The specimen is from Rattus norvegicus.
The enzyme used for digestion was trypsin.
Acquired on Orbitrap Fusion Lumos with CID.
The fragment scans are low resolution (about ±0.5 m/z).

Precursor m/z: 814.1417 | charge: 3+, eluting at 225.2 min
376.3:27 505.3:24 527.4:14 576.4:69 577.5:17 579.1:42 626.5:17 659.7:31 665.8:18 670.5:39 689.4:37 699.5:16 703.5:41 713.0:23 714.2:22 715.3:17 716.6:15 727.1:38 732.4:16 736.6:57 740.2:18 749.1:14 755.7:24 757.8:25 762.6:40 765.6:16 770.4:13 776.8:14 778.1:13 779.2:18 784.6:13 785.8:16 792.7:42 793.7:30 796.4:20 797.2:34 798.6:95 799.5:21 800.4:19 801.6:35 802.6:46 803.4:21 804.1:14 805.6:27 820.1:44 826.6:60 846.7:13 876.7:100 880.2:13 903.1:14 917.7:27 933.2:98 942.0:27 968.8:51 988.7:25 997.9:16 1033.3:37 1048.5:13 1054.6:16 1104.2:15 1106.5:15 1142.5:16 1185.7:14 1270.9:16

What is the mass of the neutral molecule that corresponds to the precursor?
2439.403 Da. Working: subtract the proton mass 1.00728 from the m/z, then multiply by 3.

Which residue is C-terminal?
Lysine (K)

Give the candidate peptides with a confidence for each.
#1 (tmt)-RWLLLC(cam)NPGLADLIAEK(tmt): secure, 99%

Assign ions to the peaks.
  376.3 y1
  505.3 y2
  576.4 y3
  577.5 y3 13C
  670.5 b9 2+
  689.4 y4
  727.1 b10 2+
  762.6 b11 2+
  765.6 y12 2+
  784.6 y5-H2O
  798.6 b4
  799.5 b4 13C
  802.6 y5
  803.4 y5 13C
  820.1 b12 2+
  876.7 b13 2+
  917.7 y6
  933.2 b14 2+
  968.8 b15 2+
  988.7 y7
  1033.3 b16 2+
  1054.6 b6-NH3
  1185.7 b7

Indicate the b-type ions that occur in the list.
b4, b7, b9, b10, b11, b12, b13, b14, b15 and b16.

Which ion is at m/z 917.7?
Assignment for m/z 917.7: y6, i.e. the last 6 residues (DLIAEK), charge 1+.

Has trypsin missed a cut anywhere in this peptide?
Cleavage was missed after R1, for a total of 1.